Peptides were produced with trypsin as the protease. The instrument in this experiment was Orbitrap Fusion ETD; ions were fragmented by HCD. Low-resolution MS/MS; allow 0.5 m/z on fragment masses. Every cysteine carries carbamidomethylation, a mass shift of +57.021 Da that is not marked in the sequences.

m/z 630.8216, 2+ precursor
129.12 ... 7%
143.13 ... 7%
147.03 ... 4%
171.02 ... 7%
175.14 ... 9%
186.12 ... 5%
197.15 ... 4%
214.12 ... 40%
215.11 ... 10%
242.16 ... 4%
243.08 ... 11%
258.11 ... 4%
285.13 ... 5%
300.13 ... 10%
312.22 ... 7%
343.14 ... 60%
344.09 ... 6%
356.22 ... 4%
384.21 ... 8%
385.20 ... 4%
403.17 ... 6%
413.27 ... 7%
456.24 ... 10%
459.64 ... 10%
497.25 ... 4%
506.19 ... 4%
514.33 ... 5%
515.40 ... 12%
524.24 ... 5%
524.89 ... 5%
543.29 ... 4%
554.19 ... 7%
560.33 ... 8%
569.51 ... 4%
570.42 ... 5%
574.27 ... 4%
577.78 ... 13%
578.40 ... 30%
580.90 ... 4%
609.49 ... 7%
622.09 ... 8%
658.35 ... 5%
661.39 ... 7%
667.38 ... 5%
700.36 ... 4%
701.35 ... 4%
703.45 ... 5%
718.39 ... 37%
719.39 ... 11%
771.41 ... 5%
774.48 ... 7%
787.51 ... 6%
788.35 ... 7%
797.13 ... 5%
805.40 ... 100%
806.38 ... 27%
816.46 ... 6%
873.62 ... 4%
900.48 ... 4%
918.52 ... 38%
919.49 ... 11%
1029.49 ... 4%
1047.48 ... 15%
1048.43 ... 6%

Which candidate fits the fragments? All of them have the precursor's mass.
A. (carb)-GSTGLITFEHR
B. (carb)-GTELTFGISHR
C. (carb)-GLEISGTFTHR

Chosen: C ((carb)-GLEISGTFTHR). Matching the b and y ions to the spectrum gives 5 for A, 6 for B and 18 for C.

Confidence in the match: fairly high
Ion assignments: 175.14 is y1, 186.12 is a2, 214.12 is b2, 312.22 is y2, 343.14 is b3, 413.27 is y3, 456.24 is b4, 459.64 is y8++, 515.40 is y9-H2O++ or a5, 524.24 is y9++, 560.33 is y4, 580.90 is y10++, 661.39 is y5, 700.36 is y6-H2O, 718.39 is y6, 719.39 is y6 isotope, 788.35 is y7-NH3, 805.40 is y7, 806.38 is y7 isotope, 900.48 is y8-H2O, 918.52 is y8, 919.49 is y8 isotope, 1029.49 is y9-H2O, 1047.48 is y9, 1048.43 is y9 isotope